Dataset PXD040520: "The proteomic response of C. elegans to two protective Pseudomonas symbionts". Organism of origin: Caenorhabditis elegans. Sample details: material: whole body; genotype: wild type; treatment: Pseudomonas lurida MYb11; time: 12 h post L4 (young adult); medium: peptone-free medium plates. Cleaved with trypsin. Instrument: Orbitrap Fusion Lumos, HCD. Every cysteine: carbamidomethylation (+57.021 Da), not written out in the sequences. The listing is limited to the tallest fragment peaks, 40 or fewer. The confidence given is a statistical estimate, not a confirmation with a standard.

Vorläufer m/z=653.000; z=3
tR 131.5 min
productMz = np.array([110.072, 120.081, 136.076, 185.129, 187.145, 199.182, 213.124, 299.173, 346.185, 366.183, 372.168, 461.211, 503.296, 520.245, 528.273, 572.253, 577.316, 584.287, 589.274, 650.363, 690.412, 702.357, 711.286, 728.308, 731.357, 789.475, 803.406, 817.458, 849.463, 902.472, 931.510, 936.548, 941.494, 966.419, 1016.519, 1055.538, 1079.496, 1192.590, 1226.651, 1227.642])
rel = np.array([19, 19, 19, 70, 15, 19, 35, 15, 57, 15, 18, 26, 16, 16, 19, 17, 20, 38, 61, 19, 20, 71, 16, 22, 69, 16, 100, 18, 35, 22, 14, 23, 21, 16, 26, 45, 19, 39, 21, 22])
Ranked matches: {"(+26.02)-SVYAHFPINVTLQDGNR": "leaning, 75%"}
Observed mass: 1955.978 Da
Ion assignments:
| m/z | ion |
|---|---|
| 110.072 | H immonium |
| 120.081 | F immonium |
| 136.076 | Y immonium |
| 185.129 | a2 |
| 213.124 | b2 |
| 346.185 | y3 |
| 366.183 | b6^2 |
| 372.168 | YAH internal |
| 461.211 | y4 |
| 528.273 | b9^2 |
| 584.287 | b5 |
| 589.274 | y5 |
| 702.357 | y6 |
| 731.357 | b6 |
| 803.406 | y7 |
| 902.472 | y8 |
| 941.494 | b8 |
| 1016.519 | y9 |
| 1055.538 | b9 |
| 1226.651 | y11 |